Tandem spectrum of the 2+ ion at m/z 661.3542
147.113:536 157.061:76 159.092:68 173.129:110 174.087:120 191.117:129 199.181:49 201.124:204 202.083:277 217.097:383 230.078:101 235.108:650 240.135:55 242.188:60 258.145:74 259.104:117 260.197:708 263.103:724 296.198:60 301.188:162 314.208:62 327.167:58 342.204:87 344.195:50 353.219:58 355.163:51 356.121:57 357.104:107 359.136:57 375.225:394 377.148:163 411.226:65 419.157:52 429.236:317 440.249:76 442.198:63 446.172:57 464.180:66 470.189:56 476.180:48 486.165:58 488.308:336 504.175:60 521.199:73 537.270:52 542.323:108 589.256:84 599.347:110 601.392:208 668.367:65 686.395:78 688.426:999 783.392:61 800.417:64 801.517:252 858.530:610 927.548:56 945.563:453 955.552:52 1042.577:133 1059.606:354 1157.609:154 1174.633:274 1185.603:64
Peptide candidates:
1. FDNSGISLLDIK 99%
Calculated monoisotopic mass: 1320.6925 Da
Precursor error: +1.0 ppm
Intensity explained: 79%
Bond coverage: 11 of 11
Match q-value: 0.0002
Precursor neutral mass: 1320.694 Da
Residues the ladder does not order: none
Interpreted peaks:
147.113 536 y1
157.061 76 unknown
159.092 68 unknown
173.129 110 int. IS-CO
174.087 120 int. NS-CO
191.117 129 unknown
199.181 49 unknown
201.124 204 int. IS
202.083 277 int. NS
217.097 383 unknown
230.078 101 int. DN
235.108 650 a2
240.135 55 int. SGI-H2O
242.188 60 y2-H2O
258.145 74 int. SGI
259.104 117 int. NSG
260.197 708 y2
263.103 724 b2
296.198 60 int. ISL-H2O
301.188 162 unknown
314.208 62 int. ISL
327.167 58 unknown
342.204 87 int. LLD
344.195 50 unknown
353.219 58 unknown
355.163 51 unknown
356.121 57 unknown
357.104 107 unknown
359.136 57 b3-H2O
375.225 394 y3
377.148 163 b3
411.226 65 unknown
419.157 52 unknown
429.236 317 int. SLLD
440.249 76 unknown
442.198 63 unknown
446.172 57 b4-H2O
464.180 66 b4
470.189 56 unknown
476.180 48 unknown
486.165 58 unknown
488.308 336 y4
504.175 60 b5-NH3
521.199 73 b5
537.270 52 unknown
542.323 108 unknown
589.256 84 unknown
599.347 110 unknown
601.392 208 y5
668.367 65 unknown
686.395 78 unknown
688.426 999 y6
783.392 61 unknown
800.417 64 unknown
801.517 252 y7
858.530 610 y8
927.548 56 y9-H2O
945.563 453 y9
955.552 52 unknown
1042.577 133 y10-NH3
1059.606 354 y10
1157.609 154 y11-NH3
1174.633 274 y11
1185.603 64 unknown

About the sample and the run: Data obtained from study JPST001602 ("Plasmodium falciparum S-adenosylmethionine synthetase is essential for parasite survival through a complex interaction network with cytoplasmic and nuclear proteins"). The sample: organism: Plasmodium falciparum; strain: NF54; extract: streptavidin pull-down of biotinylated proteins; method: nanoLC-MS/MS Orbitrap Exploris 480 DDA positive mode. Proteins were subjected to digestion with trypsin. Fragmentation = HCD.